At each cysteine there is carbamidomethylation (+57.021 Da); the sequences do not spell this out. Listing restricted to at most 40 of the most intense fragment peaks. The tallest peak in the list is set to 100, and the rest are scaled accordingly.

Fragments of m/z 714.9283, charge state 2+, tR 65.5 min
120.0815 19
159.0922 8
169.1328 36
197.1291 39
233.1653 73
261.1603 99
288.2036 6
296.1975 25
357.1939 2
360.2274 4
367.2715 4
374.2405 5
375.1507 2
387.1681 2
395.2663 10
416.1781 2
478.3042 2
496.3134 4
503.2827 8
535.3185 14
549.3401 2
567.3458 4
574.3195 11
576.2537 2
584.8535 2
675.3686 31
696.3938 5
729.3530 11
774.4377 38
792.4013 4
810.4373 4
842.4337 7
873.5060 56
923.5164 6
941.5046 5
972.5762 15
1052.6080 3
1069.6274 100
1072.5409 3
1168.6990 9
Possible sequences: {"LFVPVVVTAENLK": "almost certain"}
Mods: none
Mass error: +2.3 ppm
Bonds covered: 9 of 12
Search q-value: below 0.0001
From protein: Hypothetical sugar ABC transporter periplasmic sugar-binding protein (BruAb2_0915, Q576Y3)
Position in protein: 308-320
Taxon: Brucella abortus
Peak labels:
mz,ion
374.2405,y(3)
503.2827,y(4)
574.3195,y(5)
675.3686,y(6)
774.4377,y(7)
873.5060,y(8)
972.5762,y(9)
1069.6274,y(10)
535.3185,y(10)++
1168.6990,y(11)
584.8535,y(11)++
261.1603,b(2)
360.2274,b(3)
1052.6080,y(10)-NH3
233.1653,a(2)
169.1328,VP-CO internal
197.1291,VP internal
296.1975,VPV internal
395.2663,VPVV internal
416.1781,TAEN internal
496.3134,PVVVT internal
120.0815,F immonium

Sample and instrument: The sample was sourced from Brucella abortus. Sample details: strain: 104-M; material: cells. The proteins were cleaved with trypsin. These spectra were measured on Q Exactive.